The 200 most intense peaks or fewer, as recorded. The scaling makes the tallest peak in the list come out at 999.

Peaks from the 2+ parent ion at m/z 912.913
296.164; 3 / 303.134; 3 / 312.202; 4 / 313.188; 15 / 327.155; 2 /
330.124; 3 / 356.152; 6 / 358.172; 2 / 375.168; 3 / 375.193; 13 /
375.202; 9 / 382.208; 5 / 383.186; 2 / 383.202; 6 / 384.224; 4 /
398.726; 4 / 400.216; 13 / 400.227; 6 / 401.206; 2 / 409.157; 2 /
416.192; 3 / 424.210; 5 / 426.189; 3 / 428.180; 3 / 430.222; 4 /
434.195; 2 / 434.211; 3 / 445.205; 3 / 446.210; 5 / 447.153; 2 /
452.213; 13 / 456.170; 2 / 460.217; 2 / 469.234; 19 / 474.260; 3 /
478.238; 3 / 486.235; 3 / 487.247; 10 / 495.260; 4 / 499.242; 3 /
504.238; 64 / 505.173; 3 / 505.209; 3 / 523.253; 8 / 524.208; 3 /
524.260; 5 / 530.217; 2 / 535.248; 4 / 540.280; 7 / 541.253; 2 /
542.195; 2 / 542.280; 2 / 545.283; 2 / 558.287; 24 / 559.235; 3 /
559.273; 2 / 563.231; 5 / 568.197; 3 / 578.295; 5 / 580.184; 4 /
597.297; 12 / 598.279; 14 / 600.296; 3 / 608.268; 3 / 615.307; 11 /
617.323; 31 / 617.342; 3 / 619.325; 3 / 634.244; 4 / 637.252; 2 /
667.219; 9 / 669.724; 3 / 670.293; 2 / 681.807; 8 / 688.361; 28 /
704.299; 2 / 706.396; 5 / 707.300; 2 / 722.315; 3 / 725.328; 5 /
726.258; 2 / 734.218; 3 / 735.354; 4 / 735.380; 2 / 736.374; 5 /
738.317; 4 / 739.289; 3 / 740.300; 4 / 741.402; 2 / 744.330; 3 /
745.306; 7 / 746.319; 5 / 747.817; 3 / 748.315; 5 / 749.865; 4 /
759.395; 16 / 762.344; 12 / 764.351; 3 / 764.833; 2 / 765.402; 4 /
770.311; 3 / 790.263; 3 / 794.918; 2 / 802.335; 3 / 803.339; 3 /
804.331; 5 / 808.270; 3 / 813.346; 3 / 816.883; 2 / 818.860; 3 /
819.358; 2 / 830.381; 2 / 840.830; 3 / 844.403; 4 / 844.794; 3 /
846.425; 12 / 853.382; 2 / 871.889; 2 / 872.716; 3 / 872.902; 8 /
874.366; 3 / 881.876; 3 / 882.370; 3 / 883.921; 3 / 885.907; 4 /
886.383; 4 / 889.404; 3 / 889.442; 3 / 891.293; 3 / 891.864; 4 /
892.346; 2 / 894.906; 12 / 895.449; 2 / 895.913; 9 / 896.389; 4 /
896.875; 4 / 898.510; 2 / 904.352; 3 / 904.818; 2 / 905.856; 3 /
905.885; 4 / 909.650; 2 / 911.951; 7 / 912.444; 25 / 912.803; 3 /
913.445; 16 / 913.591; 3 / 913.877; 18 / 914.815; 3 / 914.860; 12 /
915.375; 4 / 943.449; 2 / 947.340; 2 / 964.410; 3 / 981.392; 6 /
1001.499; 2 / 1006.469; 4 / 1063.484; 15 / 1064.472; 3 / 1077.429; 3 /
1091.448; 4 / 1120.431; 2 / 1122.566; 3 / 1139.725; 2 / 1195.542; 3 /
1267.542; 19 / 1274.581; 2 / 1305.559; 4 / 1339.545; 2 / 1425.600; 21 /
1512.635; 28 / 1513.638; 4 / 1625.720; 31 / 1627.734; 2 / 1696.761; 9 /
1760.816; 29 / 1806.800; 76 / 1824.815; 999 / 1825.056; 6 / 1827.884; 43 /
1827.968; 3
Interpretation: QAISSAGM(ox)GC(cam)SAAIEAER [high, 99%]
Formula: C71H121N23O29S2
Monoisotopic mass: 1823.8142 Da
Explained intensity: 68%
Protein: Thioredoxin reductase (Amuc_1269, B2URK9)
Order not fixed by the main ion series: A16-R18
Fragment assignments:
y3: 375.193
y4: 504.238
y5: 617.323
y6: 688.361
y7: 759.395
y8: 846.425
y9: 1006.469
y10: 1063.484
y12: 1267.542
y14: 1425.600
y15: 1512.635
y16: 1625.720
y17: 1696.761
b3: 313.188
b4: 400.216
b5: 487.247
b6: 558.287
b7: 615.307
b8: 762.344
y3-17: 358.172
y4-18: 486.235
y5-17: 600.296
y13-64: 1274.581
y14-18(2+): 704.299
y15-18(2+): 747.817
y15-17(2+): 748.315
b3-17: 296.164
b4-18: 382.208
b4-17: 383.186
b5-18: 469.234
b6-18: 540.280
b6-17: 541.253
b7-18: 597.297
b7-17: 598.279
b8-18: 744.330
b8-17: 745.306
b9-17: 802.335
b12-17: 1120.431
prec: 1824.815
b9-17 iso1: 803.339
y15 iso1: 1513.638

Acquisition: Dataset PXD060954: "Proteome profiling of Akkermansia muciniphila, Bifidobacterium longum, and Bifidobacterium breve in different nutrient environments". Sample origin: Akkermansia muciniphila ATCC BAA-835. Sample details: strain: ATCC BAA-835; treatment: monoculture; medium: BHI base medium; material: cell pellet; time: 24 h. Peptides were produced with trypsin as the protease. For these measurements the instrument was timsTOF Pro.